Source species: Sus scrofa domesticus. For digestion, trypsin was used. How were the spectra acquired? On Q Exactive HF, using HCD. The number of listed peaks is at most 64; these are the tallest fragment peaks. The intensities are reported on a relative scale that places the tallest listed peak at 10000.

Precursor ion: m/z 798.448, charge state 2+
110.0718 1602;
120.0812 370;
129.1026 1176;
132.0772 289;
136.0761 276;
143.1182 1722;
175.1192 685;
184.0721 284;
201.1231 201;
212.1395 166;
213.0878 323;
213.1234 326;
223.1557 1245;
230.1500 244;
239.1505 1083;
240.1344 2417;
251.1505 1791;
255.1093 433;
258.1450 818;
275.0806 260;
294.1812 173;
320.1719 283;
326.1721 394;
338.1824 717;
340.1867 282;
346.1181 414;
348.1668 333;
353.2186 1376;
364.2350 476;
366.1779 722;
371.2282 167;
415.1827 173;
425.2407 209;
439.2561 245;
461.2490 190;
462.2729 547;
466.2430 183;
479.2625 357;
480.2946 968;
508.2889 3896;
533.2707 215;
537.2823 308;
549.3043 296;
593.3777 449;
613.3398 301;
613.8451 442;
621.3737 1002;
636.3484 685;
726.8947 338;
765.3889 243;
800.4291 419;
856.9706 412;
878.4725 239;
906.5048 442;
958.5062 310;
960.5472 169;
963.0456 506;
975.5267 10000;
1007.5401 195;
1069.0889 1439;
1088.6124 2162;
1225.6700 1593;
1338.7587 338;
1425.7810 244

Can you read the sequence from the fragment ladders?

Taking the precursor at m/z 798.448 with its charge of 2+, we get a neutral mass of 1594.881 Da.

Reading the y ions from the C-terminus, with water plus a proton (19.018) as the start:
y1 175.1192: +156.1014 = R
y3 466.2430: +291.1238 = a gap that could be Q + Y
y4 537.2823: +71.0393 = A
y5 636.3484: +99.0661 = V
y6 765.3889: +129.0405 = E
y7 878.4725: +113.0836 = L/I
y8 975.5267: +97.0542 = P
y9 1088.6124: +113.0857 = L/I
y10 1225.6700: +137.0576 = H
y11 1338.7587: +113.0887 = L/I
y12 1425.7810: +87.0223 = S
MH+ - last y ion: 170.11 = L/I with the terminal +57.02

The b series goes from the N-terminus, and its starting value is a proton (1.007):
b2 258.1450: +257.1377 = a gap that could be E + K, or R + T
b3 371.2282: +113.0832 = L/I
b4 508.2889: +137.0607 = H
b5 621.3737: +113.0848 = L/I
b(n) 960.5472: +339.1735 = a stretch of undetermined residues

That gives [Carbamidomethyl]-LSLHLPLEVA[291.1238 Da]R; these steps do not settle the rest. Mass does not tell L from I, so L stands for either.

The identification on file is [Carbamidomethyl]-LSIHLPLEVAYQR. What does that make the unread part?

YQ accounts for the 291.1238 gap (calc. 291.122).
Whole peptide: calculated 1594.883 Da, measured 1594.881.

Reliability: probable
Matched peaks: y1 = 175.1192 | y3 = 466.2430 | y4 = 537.2823 | y5 = 636.3484 | y6 = 765.3889 | y7 = 878.4725 | y8 = 975.5267 | y9 = 1088.6124 | y10 = 1225.6700 | y10 2+ = 613.3398 | y11 = 1338.7587 | y12 = 1425.7810 | b2 = 258.1450 | b3 = 371.2282 | b4 = 508.2889 | b5 = 621.3737 | b8 = 960.5472 | y8-NH3 = 958.5062 | y8-H2O 2+ = 479.2625 | b2-H2O = 240.1344 | b3-H2O = 353.2186 | a1 = 143.1182 | a2 = 230.1500 | a4 = 480.2946 | a5 = 593.3777 | internal SI = 201.1231 | internal IH-CO = 223.1557 | internal IH = 251.1505 | internal SIH-H2O = 320.1719 | internal SIH = 338.1824 | internal PLE = 340.1867 | internal IHL = 364.2350 | internal PLEV = 439.2561 | imm H = 110.0718 | imm Y = 136.0761 | y10 2+ isotope = 613.8451